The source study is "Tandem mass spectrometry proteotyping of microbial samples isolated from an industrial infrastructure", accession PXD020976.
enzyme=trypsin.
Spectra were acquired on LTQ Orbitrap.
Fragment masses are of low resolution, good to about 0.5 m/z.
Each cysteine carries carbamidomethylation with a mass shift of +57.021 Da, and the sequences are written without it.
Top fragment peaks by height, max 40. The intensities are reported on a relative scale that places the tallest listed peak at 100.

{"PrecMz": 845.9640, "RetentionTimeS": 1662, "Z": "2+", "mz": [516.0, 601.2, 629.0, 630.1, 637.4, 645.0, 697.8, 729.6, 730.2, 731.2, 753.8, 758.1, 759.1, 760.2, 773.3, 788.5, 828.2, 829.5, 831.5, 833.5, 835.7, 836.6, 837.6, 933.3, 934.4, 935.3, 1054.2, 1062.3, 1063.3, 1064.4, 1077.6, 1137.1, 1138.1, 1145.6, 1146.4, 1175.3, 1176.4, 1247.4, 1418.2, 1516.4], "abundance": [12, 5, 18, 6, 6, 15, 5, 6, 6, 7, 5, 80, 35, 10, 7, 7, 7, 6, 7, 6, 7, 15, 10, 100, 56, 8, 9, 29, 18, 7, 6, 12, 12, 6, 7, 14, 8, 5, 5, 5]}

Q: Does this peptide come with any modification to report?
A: Modifications to report: none.

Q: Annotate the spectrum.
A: y_8 at 933.3, b_7 at 758.1, y_8 isotope at 934.4, b_7 isotope at 759.1, y_9 at 1062.3, b_6 at 629.0, y_9 isotope at 1063.3, precursor-H2O++ at 836.6, y_10 at 1175.3, b_5 at 516.0, b_10 at 1054.2, y_10 isotope at 1176.4, b_6 isotope at 630.1, a_7 at 730.2, b_14 at 1516.4, y_13++ at 753.8, a_6 at 601.2

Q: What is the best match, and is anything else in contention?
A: IALFALEPAQTFDVR (0.99)

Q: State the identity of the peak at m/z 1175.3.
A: The peak at m/z 1175.3 is y_10: the last 10 residues (LEPAQTFDVR), charge 1+.

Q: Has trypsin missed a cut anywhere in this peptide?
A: None present.